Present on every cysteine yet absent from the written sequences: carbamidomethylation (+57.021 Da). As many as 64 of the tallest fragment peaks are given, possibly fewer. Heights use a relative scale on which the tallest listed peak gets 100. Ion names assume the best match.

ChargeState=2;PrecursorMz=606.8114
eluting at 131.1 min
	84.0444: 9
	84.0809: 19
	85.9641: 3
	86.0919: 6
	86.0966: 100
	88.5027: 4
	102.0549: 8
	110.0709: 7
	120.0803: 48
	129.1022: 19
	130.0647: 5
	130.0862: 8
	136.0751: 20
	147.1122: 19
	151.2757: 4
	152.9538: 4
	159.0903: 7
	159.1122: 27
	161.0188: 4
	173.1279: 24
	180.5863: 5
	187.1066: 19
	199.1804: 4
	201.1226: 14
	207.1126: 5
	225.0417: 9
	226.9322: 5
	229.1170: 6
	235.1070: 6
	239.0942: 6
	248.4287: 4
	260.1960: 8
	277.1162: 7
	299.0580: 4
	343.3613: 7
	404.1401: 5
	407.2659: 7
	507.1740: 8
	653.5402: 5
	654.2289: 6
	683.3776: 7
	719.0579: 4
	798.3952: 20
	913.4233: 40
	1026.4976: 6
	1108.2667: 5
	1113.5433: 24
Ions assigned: 147.1122 -> y1, 260.1960 -> y2, 407.2659 -> y3, 683.3776 -> y5, 798.3952 -> y6, 913.4233 -> y7, 1026.4976 -> y8, 1113.5433 -> y9, 187.1066 -> b2, 129.1022 -> y1-18, 130.0862 -> y1-17, 159.1122 -> a2, 173.1279 -> internal SL-28, 201.1226 -> internal SL, 229.1170 -> internal LD, 277.1162 -> internal FE, 507.1740 -> internal DDFE, 84.0444 -> imm E-18, 84.0809 -> imm K-17, 86.0966 -> imm L/I, 102.0549 -> imm E, 120.0803 -> imm F
Match: VSLDDFEFLK (99%)
PTMs: none | Calculated mass: 1211.6074 Da | Source protein: non-specific serine/threonine protein kinase (MEDL_25752, A0A8S3S4F5) | Protein's organism: Mytilus edulis | Precursor neutral mass: 1211.608 Da | Order not fixed by the main ion series: F6-E7

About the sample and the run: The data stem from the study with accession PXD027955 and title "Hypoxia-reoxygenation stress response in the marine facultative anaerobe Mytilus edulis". Species: Mytilus edulis. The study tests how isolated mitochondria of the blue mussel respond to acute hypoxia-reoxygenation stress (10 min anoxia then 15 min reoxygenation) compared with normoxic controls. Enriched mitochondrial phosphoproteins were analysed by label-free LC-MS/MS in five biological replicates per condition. Proteolytic enzyme: trypsin. Data acquired on Q Exactive.